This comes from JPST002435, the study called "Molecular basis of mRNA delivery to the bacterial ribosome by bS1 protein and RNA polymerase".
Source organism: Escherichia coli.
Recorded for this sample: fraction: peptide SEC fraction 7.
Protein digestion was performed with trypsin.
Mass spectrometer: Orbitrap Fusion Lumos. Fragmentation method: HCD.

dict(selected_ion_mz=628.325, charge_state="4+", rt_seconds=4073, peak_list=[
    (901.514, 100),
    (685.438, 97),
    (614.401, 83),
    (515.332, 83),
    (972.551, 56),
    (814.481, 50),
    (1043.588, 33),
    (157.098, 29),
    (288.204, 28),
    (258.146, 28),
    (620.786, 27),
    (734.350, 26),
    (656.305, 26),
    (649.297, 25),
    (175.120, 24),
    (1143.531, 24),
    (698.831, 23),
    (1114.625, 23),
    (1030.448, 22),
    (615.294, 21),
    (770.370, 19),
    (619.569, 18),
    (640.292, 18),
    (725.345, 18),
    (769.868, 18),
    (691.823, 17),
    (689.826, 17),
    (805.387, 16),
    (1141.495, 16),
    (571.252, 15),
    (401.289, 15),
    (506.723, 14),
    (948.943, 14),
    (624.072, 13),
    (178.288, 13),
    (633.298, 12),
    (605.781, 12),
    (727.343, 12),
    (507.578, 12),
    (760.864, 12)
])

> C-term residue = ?
It is arginine (R).

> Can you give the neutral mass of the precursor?
The expression (m/z − 1.00728) × 4 evaluates to 2509.271 Da.

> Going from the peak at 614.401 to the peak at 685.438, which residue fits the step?
Gap 71.037: alanine (A), residue mass 71.037.

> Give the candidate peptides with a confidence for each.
{"GVTPVHFDSANDGVAAASEAVNLLR": 0.99}

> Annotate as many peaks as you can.
157.098: b2
175.120: y1
258.146: b3
288.204: y2
401.289: y3
515.332: y4
614.401: y5
620.786: b12^2
624.072: precursor-NH3^4
640.292: b13-H2O^2
649.297: b13^2
685.438: y6
689.826: b14-H2O^2
698.831: b14^2
725.345: b15-H2O^2
734.350: b15^2
760.864: b16-H2O^2
769.868: b16^2
770.370: b16^2+i
805.387: b17^2
814.481: y7
901.514: y8
948.943: b20^2
972.551: y9
1043.588: y10
1114.625: y11

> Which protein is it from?
Pyruvate kinase II (pykA, P21599), residues 422 to 446.

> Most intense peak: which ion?
m/z: 901.514 | Ion: y8 | Description: the last 8 residues (SEAVNLLR), charge 1+

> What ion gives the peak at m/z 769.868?
m/z: 769.868 | Ion: b16^2 | Description: the first 16 residues (GVTPVHFDSANDGVAA), charge 2+